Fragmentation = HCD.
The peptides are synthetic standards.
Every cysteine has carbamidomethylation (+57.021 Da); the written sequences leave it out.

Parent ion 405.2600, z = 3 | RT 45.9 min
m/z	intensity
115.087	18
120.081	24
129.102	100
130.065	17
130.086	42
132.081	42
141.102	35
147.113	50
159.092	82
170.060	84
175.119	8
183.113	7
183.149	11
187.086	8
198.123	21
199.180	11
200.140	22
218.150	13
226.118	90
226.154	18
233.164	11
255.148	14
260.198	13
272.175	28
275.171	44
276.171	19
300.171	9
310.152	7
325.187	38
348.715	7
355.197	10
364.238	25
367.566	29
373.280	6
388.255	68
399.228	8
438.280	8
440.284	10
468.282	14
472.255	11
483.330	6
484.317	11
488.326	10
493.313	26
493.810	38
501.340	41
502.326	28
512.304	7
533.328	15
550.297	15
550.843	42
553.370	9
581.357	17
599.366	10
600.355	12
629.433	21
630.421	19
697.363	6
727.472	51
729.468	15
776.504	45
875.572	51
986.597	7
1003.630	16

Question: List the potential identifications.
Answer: LPQVFKILGAK [very strong, 99%]

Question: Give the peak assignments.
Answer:
* 120.081 = imm. F
* 129.102 = y1-18
* 130.086 = y1-17
* 147.113 = y1
* 183.149 = a2
* 200.140 = y2-18
* 218.150 = y2
* 275.171 = y3
* 325.187 = int. PQV
* 367.566 = y10^3
* 388.255 = y4
* 472.255 = int. PQVF
* 484.317 = y5-17
* 488.326 = int. VFKI
* 493.810 = y9-17^2
* 501.340 = y5
* 550.843 = y10^2
* 629.433 = y6
* 776.504 = y7
* 875.572 = y8
* 986.597 = y9-17
* 1003.630 = y9
Looks chimeric with: WLWPKEILK, 3+, precursor 404.91. Ions: y2 260.198, b2 300.171, y3 373.280, y4 502.326, y5 630.421, y6 727.472